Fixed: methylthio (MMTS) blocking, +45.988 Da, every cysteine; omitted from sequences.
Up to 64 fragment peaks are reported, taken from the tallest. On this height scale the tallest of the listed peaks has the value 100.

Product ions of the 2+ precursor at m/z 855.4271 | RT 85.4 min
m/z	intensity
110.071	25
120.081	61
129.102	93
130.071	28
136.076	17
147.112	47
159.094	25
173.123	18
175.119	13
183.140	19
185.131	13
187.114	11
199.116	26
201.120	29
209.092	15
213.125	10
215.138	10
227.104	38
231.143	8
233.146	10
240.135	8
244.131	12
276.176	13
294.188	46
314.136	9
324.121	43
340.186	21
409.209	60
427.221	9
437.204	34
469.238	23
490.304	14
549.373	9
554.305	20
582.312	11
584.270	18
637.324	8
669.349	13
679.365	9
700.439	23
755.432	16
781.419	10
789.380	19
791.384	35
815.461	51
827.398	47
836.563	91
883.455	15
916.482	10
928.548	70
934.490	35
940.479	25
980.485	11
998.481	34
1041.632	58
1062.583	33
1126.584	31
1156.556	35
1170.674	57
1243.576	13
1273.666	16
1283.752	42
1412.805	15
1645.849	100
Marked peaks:
ion	m/z
y1	147.112
y4	554.305
y7	883.455
y8	998.481
y9	1126.584
y10	1273.666
y10++	637.324
b2	209.092
b3	324.121
b4	437.204
b5	584.270
b7	827.398
b8	940.479
b10	1156.556
y1-H2O	129.102
y4-CH4SO	490.304
y8-CH4SO	934.490
y8-H2O	980.485
y9-CH4SO	1062.583
y13-NH3++	791.384
a4	409.209
imm(F)	120.081
Rank 1: [Gln->pyro-Glu]-QPDLFKDITDM[Oxidation]LFK, near certain, 99%
Modified residues: cyclisation to pyroglutamate on the N-terminus and oxidation on M11; Calculated monoisotopic mass: 1708.8382 Da; Mass error: +0.8 ppm; Explained intensity: 41%; Bonds covered: 9 of 13; Protein match: Alpha-1,4 glucan phosphorylase (PYGL, A0AAD8CXU4); Position in protein: 750-763; Residues whose order the peaks leave open: Q1-P2, T9-D10, M11-F13

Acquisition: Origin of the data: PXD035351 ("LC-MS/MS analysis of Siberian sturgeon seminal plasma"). Derived from Acipenser baerii. Conditions of this sample: material: seminal plasma; treatment: LH-RH injection. enzyme=trypsin. Data were collected on Orbitrap Exploris 480.